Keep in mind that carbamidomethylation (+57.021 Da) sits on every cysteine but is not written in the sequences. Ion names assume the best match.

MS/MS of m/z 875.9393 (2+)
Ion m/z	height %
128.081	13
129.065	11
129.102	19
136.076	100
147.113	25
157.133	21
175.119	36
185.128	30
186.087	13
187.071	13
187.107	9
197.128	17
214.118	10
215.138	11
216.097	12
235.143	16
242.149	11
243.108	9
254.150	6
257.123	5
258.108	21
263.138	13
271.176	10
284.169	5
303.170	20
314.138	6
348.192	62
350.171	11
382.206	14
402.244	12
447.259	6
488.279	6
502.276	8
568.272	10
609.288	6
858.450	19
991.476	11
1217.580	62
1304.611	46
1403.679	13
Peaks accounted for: 136.08 = immonium Y, 1217.58 = y11, 348.19 = b3, 1304.61 = y12, 185.13 = b2, 147.11 = y1, 157.13 = a2, 129.10 = y1-18, 235.14 = YV-28 internal, 1403.68 = y13, 263.14 = YV internal, 350.17 = YVS internal, 991.48 = y9, 187.11 = VS internal, 502.28 = y4, 609.29 = y11^2+, 447.26 = b4, 284.17 = y2
Best hit: ALYVSPESTETAAFHK - almost certain
Modified residues: none
Molecular formula: C79H119N19O26
Monoisotopic mass: 1749.8574 Da
Precursor error: +3.8 ppm
Bonds covered: 8 of 15
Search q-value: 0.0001
Source protein: Carboxypeptidase (SCPEP1, H0ZH07)
Protein positions: 389-404
Taxon: Taeniopygia guttata
Measured neutral mass: 1749.864 Da

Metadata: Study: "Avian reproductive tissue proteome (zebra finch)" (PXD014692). Sample: Taeniopygia guttata. The study characterises the germline-restricted chromosome (GRC) of the zebra finch and tests whether GRC-linked gene paralogs are translated. Testes from seven males and ovaries from two females were analysed by gel-fractionated shotgun proteomics, searching for peptides specific to GRC-linked versus autosomal paralogs. Recorded for this sample: run type: fraction series; extract: RIPA buffer protein extract, SDS-PAGE in-gel tryptic digest. Digest: trypsin. Peptides were fragmented with HCD and the spectra were recorded on Q Exactive.